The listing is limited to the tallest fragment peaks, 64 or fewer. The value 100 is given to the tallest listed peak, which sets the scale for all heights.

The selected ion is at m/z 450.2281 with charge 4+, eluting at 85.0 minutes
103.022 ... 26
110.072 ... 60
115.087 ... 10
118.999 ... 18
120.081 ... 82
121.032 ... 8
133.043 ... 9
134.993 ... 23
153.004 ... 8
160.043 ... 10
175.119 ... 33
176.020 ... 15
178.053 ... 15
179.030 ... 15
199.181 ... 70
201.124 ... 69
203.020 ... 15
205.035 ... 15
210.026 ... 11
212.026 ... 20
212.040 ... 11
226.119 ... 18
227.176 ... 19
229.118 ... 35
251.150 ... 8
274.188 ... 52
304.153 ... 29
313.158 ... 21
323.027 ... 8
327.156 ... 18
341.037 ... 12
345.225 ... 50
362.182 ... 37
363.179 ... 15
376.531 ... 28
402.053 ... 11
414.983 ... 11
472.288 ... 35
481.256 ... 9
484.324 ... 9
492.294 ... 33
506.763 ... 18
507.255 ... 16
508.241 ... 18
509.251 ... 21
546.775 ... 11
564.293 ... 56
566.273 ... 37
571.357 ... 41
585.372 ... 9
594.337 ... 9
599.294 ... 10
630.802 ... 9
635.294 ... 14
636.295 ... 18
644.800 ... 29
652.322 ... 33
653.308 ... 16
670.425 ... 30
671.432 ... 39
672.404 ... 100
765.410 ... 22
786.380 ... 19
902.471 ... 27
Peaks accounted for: 175.119 = y1, 274.188 = y2, 345.225 = y3, 492.294 = y4, 652.322 = y5, 765.410 = y6, 902.471 = y7, 564.293 = y9^2, 376.531 = y9^3, 635.294 = y5-NH3, 507.255 = y8-NH3^2, 599.294 = y10-NH3^2, 362.182 = b3-H2O, 509.251 = b4-H2O, 566.273 = b5-H2O, 653.308 = b6-H2O, 327.156 = b6-H2O^2, 508.241 = b9-H2O^2, 644.800 = b11-H2O^2, 226.119 = internal PQ, 251.150 = internal IH, 363.179 = internal PQH, 636.295 = internal PQHLC(cam), 110.072 = imm(H), 120.081 = imm(F), 133.043 = imm(C(cam))
Proposed peptide: EIHFGSPQHLC(cam)FAVR (prob. 0.99)
Molecular formula: C81H120N24O21S
Monoisotopic mass: 1796.8781 Da
Precursor error: +2.9 ppm
Bonds covered: 8 of 14
Taxon: Homo sapiens
Neutral mass: 1796.883 Da
Residues the ladder does not order: E1-S6, P7-Q8

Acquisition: Species sampled: Homo sapiens. The proteins had been digested by trypsin. Fragmented using HCD.